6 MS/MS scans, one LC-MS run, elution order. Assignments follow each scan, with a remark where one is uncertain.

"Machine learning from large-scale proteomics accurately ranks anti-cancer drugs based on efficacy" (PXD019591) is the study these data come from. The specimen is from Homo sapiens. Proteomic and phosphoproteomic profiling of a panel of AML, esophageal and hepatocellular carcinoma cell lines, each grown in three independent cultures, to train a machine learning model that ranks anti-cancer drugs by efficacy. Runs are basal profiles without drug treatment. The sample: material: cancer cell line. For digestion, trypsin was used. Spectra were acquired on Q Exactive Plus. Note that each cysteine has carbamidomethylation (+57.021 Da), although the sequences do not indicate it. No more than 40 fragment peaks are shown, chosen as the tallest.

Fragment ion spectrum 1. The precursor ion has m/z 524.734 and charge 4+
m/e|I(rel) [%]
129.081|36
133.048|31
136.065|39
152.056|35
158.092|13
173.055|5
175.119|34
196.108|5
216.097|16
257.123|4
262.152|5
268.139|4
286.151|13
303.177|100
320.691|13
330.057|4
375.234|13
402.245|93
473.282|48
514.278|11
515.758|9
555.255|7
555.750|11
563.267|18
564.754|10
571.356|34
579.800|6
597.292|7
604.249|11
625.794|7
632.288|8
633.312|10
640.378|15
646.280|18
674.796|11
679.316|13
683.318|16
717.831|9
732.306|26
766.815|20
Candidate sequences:
1. GAQPGRHS[Phospho]VTGYGDCAVGAR [70%]
2. GAQPGRHSVT[Phospho]GYGDCAVGAR [20%]
These differ only in where the modification sits.
From protein: LIM domain-containing protein ajuba (AJUBA, Q96IF1); Location: 256-275; Neutral mass: 2094.907 Da
Fragment matches (top candidate): 158.09 = y1-NH3 | 173.06 = int. GD | 175.12 = y1 | 257.12 = b3 | 286.15 = y3-NH3 | 303.18 = y3 | 402.25 = y4 | 473.28 = y5 | 515.76 = b11-H3PO4++ | 555.75 = b11-H2O++ | 564.75 = b11++ | 597.29 = b12-H3PO4++ | 633.31 = y6 | 646.28 = b12++ | 674.80 = b13++ | 683.32 = b14-H3PO4++ | 732.31 = b14++

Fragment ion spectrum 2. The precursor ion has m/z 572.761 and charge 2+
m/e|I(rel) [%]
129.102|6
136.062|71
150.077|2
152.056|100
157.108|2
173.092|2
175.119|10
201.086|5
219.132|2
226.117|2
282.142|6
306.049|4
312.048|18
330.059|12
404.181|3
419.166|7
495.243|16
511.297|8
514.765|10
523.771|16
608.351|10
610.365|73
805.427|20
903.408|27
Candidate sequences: unknown
Neutral mass: 1143.507 Da

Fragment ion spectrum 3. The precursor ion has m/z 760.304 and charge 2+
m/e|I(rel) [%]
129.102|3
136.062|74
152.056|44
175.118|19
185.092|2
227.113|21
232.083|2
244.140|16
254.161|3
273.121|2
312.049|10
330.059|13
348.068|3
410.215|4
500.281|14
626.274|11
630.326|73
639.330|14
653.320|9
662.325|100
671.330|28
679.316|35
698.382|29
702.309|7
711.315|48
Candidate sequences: no confident match
Neutral mass: 1518.593 Da

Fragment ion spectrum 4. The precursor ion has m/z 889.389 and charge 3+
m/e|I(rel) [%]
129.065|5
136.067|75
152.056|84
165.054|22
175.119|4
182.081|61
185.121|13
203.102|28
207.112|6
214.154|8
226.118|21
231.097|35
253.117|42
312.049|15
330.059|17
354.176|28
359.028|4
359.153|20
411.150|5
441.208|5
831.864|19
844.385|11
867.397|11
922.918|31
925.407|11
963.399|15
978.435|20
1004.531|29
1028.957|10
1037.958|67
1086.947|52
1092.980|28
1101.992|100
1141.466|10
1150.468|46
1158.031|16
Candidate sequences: unidentified
Neutral mass: 2665.145 Da

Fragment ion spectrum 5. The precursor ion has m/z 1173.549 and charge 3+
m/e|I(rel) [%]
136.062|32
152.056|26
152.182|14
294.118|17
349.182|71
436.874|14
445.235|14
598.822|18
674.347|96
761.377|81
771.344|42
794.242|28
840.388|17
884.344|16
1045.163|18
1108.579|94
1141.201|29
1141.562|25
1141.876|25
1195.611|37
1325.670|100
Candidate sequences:
1. SS[Phospho]HYGGSLPNVNQIGSGLAEFQSPLHSPLDSSR [30%]
2. S[Phospho]SHYGGSLPNVNQIGSGLAEFQSPLHSPLDSSR [15%]
3. SSHYGGS[Phospho]LPNVNQIGSGLAEFQSPLHSPLDSSR [10%]
These differ only in where the modification sits.
Neutral mass: 3517.625 Da
Fragment matches (top candidate): 294.12 = b3-H3PO4 | 349.18 = y3 | 674.35 = y6 | 761.38 = y7 | 771.34 = b8-H3PO4 | 1108.58 = y10 | 1195.61 = y11 | 1325.67 = y25++

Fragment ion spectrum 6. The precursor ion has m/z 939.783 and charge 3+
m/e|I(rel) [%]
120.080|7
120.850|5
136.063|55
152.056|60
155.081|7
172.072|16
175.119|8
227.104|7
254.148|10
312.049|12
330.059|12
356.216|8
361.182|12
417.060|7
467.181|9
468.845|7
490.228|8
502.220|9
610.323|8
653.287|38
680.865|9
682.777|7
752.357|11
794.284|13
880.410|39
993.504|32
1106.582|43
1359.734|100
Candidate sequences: unknown
Neutral mass: 2816.327 Da